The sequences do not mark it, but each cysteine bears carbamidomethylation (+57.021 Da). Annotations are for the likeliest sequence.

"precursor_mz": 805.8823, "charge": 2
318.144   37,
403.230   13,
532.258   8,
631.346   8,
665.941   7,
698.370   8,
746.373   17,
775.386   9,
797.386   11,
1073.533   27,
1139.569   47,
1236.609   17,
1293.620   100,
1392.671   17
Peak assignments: y12 at 1293.620, b3 at 318.144, y10 at 1073.533, y7 at 746.373, y13 at 1392.671, y11 at 1236.609, y4 at 403.230, prec-NH3²⁺ at 797.386, y6 at 631.346
Proposed peptide: M[Oxidation]AVGYNNVDVEAANK, probability 99%
Mods: oxidation on M1 | Formula: C67H107N19O25S | Error: +5.8 ppm | Intensity explained: 76% | Cleavages seen: 7 of 14 | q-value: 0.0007 | Peptide ends: one end was not made by the enzyme | Order not fixed by the main ion series: M1-A2, N6-V8, V10-E11, A12-K15

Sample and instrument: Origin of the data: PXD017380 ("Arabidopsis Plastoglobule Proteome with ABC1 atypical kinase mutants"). The sample is from Arabidopsis thaliana. Conditions of this sample: strain: Col-0; time: 2.5 weeks growth; medium: soil, 16 hour photoperiod. Proteins were proteolysed with trypsin. Instrument = Q Exactive.